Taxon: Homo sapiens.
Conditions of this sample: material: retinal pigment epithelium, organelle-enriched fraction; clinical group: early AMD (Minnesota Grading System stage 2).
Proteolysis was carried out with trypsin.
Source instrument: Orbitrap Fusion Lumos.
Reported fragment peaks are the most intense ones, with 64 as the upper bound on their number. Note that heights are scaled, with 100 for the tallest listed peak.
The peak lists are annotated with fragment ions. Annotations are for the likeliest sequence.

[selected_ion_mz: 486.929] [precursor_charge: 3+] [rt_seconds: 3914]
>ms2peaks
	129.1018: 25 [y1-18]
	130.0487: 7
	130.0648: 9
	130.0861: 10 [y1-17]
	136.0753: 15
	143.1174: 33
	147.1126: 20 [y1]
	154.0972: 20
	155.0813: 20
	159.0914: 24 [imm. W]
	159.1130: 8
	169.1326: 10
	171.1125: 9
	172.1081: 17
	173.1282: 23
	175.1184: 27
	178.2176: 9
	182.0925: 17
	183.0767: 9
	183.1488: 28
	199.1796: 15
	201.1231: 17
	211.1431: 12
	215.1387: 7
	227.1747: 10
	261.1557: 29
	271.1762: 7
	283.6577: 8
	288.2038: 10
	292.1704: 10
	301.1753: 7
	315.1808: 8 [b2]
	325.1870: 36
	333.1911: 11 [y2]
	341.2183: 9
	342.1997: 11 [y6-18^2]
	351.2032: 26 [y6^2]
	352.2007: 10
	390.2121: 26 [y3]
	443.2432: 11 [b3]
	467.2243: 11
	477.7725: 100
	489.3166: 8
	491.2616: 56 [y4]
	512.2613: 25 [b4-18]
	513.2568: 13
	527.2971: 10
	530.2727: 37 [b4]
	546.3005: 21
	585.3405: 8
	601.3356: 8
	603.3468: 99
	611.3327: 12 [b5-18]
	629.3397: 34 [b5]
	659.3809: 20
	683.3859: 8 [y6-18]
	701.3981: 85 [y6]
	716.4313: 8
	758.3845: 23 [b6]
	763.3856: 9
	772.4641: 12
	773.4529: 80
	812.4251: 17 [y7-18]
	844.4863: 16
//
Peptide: KWQSVEPLTGWK (prob. 99%)
Chemical formula: C69H103N17O18; Matched intensity: 35%; Order taken from the database: K1-W2, P7-L8